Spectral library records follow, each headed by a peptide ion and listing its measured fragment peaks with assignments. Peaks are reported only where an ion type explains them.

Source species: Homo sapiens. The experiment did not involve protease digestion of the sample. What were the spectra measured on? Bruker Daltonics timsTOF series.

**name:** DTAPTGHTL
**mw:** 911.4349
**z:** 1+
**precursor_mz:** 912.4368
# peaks
409.213:75 = y4-H2O
427.231:48 = y4
494.232:65 = int(PTGHT)
525.221:64 = b6-H2O
607.318:75 = y6-H2O
625.325:999 = y6
652.298:211 = a7
680.295:566 = b7
696.364:108 = y7
753.340:57 = a8
781.345:193 = b8
797.399:175 = y8
894.422:448 = precursor-H2O
895.438:136 = precursor-H2O isotope
END
Reliability: 99%

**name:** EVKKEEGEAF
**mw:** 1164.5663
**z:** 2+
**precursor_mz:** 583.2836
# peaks
456.222:55 = b8-H2O++
465.226:31 = b8++
596.335:32 = b5-H2O
614.335:25 = b5
725.376:77 = b6-H2O
743.385:89 = b6
782.403:64 = b7-H2O
800.416:50 = b7
809.363:98 = y7
810.378:31 = y7 isotope
911.436:94 = b8-H2O
929.450:186 = b8
937.458:117 = y8
972.500:141 = a9
982.481:247 = b9-H2O
1000.488:225 = b9
1165.576:999 = precursor
END
Reliability: 99%